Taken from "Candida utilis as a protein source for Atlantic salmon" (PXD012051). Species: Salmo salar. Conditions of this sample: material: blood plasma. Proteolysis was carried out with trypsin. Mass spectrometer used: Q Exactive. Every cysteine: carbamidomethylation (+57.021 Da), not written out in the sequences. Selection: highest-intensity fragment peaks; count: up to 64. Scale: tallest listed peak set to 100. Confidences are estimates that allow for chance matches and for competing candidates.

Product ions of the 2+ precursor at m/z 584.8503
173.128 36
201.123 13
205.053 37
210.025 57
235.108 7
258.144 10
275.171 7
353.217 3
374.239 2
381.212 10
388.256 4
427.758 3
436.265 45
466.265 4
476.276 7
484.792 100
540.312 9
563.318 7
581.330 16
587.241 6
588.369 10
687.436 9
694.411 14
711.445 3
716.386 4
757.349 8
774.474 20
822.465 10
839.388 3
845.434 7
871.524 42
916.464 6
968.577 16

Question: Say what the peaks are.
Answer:
* 275.171 = y2
* 388.256 = y3
* 588.369 = y5
* 687.436 = y6
* 774.474 = y7
* 871.524 = y8
* 436.265 = y8^2
* 968.577 = y9
* 484.792 = y9^2
* 201.123 = b2
* 581.330 = b6
* 258.144 = y2-NH3
* 476.276 = y9-NH3^2
* 563.318 = b6-H2O
* 173.128 = a2
* 381.212 = internal-VPPS

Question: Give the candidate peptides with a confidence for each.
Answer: TVPPSVSLLQK, near certain, 99%

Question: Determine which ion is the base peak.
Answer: The ion y9^2 accounts for m/z 484.792: the last 9 residues (PPSVSLLQK), charge 2+.

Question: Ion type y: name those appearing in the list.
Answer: y2, y3, y5, y6, y7, y8 and y9.

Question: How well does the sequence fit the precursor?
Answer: theoretical_mz=584.8504; error=-0.2 ppm.